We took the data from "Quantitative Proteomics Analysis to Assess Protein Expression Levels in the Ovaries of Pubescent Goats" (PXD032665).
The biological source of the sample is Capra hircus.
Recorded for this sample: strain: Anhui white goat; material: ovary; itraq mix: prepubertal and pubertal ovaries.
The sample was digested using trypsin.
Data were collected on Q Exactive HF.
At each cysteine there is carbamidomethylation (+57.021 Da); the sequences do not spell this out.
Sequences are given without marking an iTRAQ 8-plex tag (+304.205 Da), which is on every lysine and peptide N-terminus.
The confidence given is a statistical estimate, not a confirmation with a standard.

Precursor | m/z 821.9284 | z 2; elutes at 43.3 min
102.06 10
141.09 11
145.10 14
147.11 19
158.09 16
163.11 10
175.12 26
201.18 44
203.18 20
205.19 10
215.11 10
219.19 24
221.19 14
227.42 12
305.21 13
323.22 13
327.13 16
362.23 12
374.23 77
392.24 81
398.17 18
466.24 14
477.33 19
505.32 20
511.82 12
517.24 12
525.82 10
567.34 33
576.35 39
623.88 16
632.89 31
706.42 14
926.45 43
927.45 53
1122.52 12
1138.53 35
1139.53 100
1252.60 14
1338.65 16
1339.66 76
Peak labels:
ion	m/z
y1 +R	175.12
y4 +SFG	466.24
y8	926.45
y10 +PD	1138.53
b1 +S	392.24
b2 +I	505.32
y1-NH3	158.09
y2-NH3	215.11
a2	477.33
PDN internal	327.13
PDNA internal	398.17
Ranked matches:
#1 SIPDNAFQSFGR (probable)
Molecular formula: C66[13C]7H111N20[15N]O22
Calculated monoisotopic mass: 1641.8418 Da
Explained intensity: 29%
Bonds covered: 5 of 11
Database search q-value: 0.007
Observed mass: 1641.842 Da
Stretches of unproven order: P3-D4, N5-Q8, S9-G11